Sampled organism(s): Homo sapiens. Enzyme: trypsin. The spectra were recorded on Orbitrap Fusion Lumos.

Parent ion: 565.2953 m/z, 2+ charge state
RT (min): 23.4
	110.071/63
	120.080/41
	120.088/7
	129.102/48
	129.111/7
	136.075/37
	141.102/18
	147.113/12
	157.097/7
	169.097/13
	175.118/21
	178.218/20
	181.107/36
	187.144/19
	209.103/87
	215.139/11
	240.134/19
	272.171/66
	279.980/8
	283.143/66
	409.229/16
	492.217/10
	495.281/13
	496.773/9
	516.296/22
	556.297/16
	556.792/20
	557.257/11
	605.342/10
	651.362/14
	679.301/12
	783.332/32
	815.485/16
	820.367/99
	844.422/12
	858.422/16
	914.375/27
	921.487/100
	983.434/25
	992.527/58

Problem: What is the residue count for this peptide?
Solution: It contains 11 residues.

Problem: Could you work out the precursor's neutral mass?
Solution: Neutral mass = 2 × (m/z − 1.00728) = 1128.576 Da.

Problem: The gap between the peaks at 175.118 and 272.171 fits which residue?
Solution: The gap amounts to 97.053; the matching residue is proline (P) at residue mass 97.053.

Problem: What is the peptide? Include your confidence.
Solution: {"HAGGGVHIEPR": "99%"}

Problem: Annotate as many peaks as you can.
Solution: 110.071 (immonium H), 129.102 (int(GV-CO)), 157.097 (int(GV)), 175.118 (y(1)), 181.107 (a(2)), 209.103 (b(2)), 272.171 (y(2)), 496.773 (y(10)++), 556.297 (precursor-H2O++), 651.362 (y(5)), 858.422 (b(9)), 921.487 (y(9)), 992.527 (y(10))

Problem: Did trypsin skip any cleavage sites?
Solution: It has none.

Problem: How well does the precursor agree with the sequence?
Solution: That is an error of -2.5 ppm, since the calculated m/z is 565.2967.

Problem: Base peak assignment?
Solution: What appears at m/z 921.487 is y(9), namely the last 9 residues (GGGVHIEPR), charge 1+.